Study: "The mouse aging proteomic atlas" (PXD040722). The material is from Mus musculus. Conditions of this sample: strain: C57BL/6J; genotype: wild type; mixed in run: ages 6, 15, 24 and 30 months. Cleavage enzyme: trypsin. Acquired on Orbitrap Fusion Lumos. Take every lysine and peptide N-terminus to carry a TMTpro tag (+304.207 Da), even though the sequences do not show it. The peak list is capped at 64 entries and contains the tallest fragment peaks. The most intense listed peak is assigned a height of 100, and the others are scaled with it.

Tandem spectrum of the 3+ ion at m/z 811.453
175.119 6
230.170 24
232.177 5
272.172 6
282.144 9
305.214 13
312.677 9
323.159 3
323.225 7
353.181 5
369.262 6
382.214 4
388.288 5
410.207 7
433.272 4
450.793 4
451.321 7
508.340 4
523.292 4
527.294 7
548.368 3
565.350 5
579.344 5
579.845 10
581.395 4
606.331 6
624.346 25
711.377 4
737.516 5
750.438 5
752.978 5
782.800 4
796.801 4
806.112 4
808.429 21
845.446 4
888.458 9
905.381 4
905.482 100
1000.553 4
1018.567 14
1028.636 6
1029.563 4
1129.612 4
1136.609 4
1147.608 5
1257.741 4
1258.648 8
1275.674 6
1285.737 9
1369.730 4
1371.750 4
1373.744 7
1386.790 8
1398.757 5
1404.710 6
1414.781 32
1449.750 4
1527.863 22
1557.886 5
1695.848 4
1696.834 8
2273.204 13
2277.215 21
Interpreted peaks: [(175.119, "y1"), (272.172, "y2"), (527.294, "y5"), (624.346, "y6"), (312.677, "y6(2+)"), (711.377, "y7"), (808.429, "y8"), (905.482, "y9"), (1018.567, "y10"), (1147.608, "y11"), (1275.674, "y12"), (1404.710, "y13"), (737.516, "b1"), (369.262, "b1(2+)"), (450.793, "b2(2+)"), (1028.636, "b3"), (579.344, "b4(2+)"), (1285.737, "b5"), (1414.781, "b6"), (1527.863, "b7"), (1129.612, "b15(2+)"), (606.331, "y6-H2O"), (888.458, "y9-NH3"), (1000.553, "y10-H2O"), (1258.648, "y12-NH3"), (1257.741, "a5"), (1386.790, "a6"), (282.144, "PPS internal"), (353.181, "PPSA internal"), (305.214, "tag ion")]
First choice: KYQEQELPPSPPSAPR
Match probability: 0.99
Close rivals: none close
Matched intensity: 64%
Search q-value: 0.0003
Protein's organism: Mus musculus
Neutral mass: 2431.337 Da
Stretches of unproven order: P12-A14